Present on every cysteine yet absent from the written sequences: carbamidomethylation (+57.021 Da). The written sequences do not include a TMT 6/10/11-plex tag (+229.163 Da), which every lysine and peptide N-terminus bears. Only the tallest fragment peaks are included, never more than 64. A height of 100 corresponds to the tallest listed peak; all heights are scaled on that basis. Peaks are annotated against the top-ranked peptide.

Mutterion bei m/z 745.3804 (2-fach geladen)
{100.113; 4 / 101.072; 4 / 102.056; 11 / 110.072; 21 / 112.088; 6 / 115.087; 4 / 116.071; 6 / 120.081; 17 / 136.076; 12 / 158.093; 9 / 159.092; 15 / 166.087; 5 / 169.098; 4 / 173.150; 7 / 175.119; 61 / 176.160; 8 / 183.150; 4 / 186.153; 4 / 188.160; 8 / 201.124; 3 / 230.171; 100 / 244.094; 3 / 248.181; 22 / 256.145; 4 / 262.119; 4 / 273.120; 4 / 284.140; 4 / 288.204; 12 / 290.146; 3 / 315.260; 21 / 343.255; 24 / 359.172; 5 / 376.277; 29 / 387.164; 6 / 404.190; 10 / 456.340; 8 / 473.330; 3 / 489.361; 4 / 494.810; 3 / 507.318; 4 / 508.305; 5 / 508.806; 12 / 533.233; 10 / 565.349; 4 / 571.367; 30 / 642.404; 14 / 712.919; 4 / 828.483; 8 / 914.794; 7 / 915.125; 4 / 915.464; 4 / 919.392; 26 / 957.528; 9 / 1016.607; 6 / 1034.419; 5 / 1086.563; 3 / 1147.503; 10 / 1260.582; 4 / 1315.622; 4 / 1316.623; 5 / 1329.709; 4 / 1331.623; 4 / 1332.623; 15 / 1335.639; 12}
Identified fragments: 175.119 [y1 +R]; 290.146 [y2 +D]; 404.190 [y3 +N]; 533.233 [y4 +E]; 919.392 [y7 +AWE]; 1034.419 [y8 +D]; 1147.503 [y9 +L]; 343.255 [b1 +I]; 456.340 [b2 +L]; 571.367 [b3 +D]; 642.404 [b4 +A]; 828.483 [b5 +W]; 957.528 [b6 +E]; 1086.563 [b7 +E]; 158.093 [y1-NH3]; 273.120 [y2-NH3]; 387.164 [y3-NH3]; 315.260 [a1]; 244.094 [int EN]; 102.056 [imm. E]; 112.088 [imm. R-NH3]; 159.092 [imm. W]; 230.171 [tag ion]
Match: ILDAWEENDR
Reliability: high, 99%
PTMs: only the fixed ones; Elemental formula: C62[13C]4H101N16[15N]O22; Precursor mass error: +3.4 ppm; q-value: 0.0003; Protein match: Protein phosphatase 6, regulatory subunit 2a (PPP6R2, I3K1M0); Observed mass: 1488.746 Da

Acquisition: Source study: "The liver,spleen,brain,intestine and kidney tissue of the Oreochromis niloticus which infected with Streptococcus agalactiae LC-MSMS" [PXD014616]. Sample source (organism): Oreochromis niloticus niloticus. The sample: fraction: 5. Proteolytic enzyme: trypsin. MS2 spectra: HCD, acquired on Q Exactive.